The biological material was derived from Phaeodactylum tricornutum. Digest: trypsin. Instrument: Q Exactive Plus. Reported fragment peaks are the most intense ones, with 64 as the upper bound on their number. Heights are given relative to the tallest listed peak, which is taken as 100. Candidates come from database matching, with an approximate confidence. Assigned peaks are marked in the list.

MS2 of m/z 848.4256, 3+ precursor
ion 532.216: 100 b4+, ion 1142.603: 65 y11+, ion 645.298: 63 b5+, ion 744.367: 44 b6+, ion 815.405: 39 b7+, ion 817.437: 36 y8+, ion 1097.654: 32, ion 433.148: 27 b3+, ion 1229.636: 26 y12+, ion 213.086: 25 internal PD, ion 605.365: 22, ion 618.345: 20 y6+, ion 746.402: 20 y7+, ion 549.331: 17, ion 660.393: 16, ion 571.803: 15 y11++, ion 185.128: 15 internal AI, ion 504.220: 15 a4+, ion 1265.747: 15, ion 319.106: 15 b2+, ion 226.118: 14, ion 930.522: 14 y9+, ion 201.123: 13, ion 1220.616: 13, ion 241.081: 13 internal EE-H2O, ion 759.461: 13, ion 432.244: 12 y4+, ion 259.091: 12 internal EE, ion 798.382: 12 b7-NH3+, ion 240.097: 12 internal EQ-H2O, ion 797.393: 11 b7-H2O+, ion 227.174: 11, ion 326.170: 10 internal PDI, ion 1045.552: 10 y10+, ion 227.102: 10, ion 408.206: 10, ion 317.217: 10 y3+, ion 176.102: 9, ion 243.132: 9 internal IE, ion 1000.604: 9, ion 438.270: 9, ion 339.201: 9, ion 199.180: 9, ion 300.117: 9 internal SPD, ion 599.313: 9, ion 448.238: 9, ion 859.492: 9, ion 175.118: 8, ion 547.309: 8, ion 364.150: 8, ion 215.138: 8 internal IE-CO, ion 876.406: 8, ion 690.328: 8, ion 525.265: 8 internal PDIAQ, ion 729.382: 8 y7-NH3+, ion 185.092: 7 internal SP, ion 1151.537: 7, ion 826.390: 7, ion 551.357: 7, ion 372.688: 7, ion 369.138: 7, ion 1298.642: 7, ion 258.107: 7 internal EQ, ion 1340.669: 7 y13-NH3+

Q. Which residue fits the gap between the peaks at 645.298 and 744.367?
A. Observed 99.069, residue mass 99.068, matched to valine (V).

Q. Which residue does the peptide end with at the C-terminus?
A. Lysine, written K.

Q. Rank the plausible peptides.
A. [Carbamidomethyl]-TC[Carbamidomethyl]NVIVAIEEQSPDIAQSVDAVK
Match confidence: 90%

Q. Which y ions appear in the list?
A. y3, y4, y6, y7, y8, y9, y10, y11 and y12.

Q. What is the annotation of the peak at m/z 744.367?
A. The ion b6+ accounts for m/z 744.367: the first 6 residues (TCNVIV), charge 1+.